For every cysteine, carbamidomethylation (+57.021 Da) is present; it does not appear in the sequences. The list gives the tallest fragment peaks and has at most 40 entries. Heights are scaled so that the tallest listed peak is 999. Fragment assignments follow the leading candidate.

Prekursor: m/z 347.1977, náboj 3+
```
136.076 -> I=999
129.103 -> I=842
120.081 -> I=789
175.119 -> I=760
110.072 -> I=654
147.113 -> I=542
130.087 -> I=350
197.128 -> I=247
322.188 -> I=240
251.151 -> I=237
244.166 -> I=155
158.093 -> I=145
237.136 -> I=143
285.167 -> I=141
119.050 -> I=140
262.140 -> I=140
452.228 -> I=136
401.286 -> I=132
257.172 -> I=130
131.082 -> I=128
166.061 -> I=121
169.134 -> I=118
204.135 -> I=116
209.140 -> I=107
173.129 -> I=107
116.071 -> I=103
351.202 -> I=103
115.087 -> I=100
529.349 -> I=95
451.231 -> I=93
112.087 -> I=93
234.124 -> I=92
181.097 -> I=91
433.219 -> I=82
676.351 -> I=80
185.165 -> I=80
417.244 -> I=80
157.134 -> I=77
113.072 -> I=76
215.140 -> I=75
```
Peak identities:
* 147.113 = y1+
* 262.140 = y2+
* 676.351 = y6+
* 129.103 = y1-H2O+
* 130.087 = y1-NH3+
* 110.072 = immonium H
Best hit: LLHVSDIDK (0.90)
Modifications: none
Molecular formula: C46H78N12O15
Theoretical neutral mass: 1038.5710 Da
Explained intensity: 29%
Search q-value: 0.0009
Protein's organism: Neurospora crassa

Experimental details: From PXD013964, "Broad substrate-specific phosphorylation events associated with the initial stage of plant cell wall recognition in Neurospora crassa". The biological source of the sample is Neurospora crassa. The sample: strain: FGSC 2489; genotype: wild type; medium: Vogel's salts, pre-grown on 2% sucrose; treatment: D-galacturonic acid + L-rhamnose; dose: 1 mM each; time: 2 minute. The proteins underwent trypsin digestion. Data were collected on Q Exactive.